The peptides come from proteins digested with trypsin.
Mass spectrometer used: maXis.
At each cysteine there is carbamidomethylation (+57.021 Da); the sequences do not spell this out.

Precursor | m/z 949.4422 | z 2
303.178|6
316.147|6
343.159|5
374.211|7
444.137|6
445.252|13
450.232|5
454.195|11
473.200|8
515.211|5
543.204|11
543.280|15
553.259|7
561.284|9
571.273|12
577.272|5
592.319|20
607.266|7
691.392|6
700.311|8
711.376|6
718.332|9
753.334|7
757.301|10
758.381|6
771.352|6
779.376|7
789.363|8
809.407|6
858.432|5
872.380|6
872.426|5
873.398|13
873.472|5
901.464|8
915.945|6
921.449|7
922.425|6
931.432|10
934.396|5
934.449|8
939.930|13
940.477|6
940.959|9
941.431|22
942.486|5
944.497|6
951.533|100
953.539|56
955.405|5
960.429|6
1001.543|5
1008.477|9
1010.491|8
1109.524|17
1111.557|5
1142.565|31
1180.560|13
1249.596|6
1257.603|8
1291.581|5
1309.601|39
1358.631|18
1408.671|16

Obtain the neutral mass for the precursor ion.
The calculation (m/z − 1.00728) × 2 returns 1896.870 Da.

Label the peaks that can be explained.
303.178 is y(2), 343.159 is b(4)-H2O, 374.211 is y(3), 445.252 is y(4), 571.273 is b(6)-H2O, 592.319 is y(5), 691.392 is y(6), 700.311 is b(7)-H2O, 718.332 is b(7), 771.352 is b(8)-H2O, 789.363 is b(8), 921.449 is y(8), 1008.477 is y(9), 1109.524 is y(10), 1180.560 is y(11), 1291.581 is y(12)-H2O, 1309.601 is y(12), 1408.671 is y(13)

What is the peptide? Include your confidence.
TATSEVEATSDDVFAAQR (99%)

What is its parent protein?
ATP-dependent DNA helicase homolog RECG1, chloroplastic/mitochondrial (RECG1, F4INA9), residues 198 to 215; number of other genes with the same peptide: 1.

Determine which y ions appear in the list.
y2, y3, y4, y5, y6, y8, y9, y10, y11, y12 and y13.

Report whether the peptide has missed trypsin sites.
No.

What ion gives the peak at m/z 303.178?
The ion observed at m/z 303.178 is y(2). It represents the last 2 residues (QR), charge 1+.